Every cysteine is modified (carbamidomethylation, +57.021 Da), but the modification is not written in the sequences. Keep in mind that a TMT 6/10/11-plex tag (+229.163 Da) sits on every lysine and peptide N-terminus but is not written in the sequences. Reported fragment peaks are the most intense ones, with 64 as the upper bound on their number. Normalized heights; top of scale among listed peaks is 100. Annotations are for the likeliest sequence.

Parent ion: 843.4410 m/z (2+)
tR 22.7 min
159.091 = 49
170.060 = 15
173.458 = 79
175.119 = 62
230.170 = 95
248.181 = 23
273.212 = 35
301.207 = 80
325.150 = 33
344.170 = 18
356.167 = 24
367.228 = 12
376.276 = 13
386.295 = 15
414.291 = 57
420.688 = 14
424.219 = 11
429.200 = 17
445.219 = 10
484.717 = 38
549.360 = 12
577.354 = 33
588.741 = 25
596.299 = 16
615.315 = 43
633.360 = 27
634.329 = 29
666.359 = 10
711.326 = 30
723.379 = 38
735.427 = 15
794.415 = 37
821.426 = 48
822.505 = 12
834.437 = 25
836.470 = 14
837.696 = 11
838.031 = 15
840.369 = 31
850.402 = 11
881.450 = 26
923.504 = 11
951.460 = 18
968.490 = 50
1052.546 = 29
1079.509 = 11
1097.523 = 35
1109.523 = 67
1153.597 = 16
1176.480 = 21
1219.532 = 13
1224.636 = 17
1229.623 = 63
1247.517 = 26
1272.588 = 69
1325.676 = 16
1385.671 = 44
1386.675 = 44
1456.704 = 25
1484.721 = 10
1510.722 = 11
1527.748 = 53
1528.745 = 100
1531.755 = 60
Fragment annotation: {"159.091": "Imm-W", "175.119": "y1", "230.170": "tag ion", "273.212": "a1", "301.207": "b1", "344.170": "y2-NH3", "386.295": "a2", "414.291": "b2", "445.219": "y3-NH3", "549.360": "a3", "577.354": "b3", "634.329": "y5", "735.427": "b5", "834.437": "p-H2O++", "836.470": "b6", "850.402": "y7", "923.504": "b7", "951.460": "y8", "1052.546": "b8", "1109.523": "y10", "1153.597": "b9", "1224.636": "b10", "1272.588": "y11", "1325.676": "b11", "1385.671": "y12", "1386.675": "y12 iso1"}
Best match: ALYGTTSETATWR (near certain, 99%)
Modifications: only the fixed ones
Chemical formula: C72[13C]4H117N18[15N]O24
Intensity explained: 44%
Source protein: Neprilysin (MME, P08473)
Position in protein: 397-409
Observed mass: 1684.867 Da
Residues whose order the peaks leave open: G4-T5

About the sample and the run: The biological source of the sample is Homo sapiens. Conditions of this sample: material: sperm from semen; clinical group: normal. The peptides come from proteins digested with trypsin. Instrument used: Orbitrap Fusion. Fragmentation used: HCD.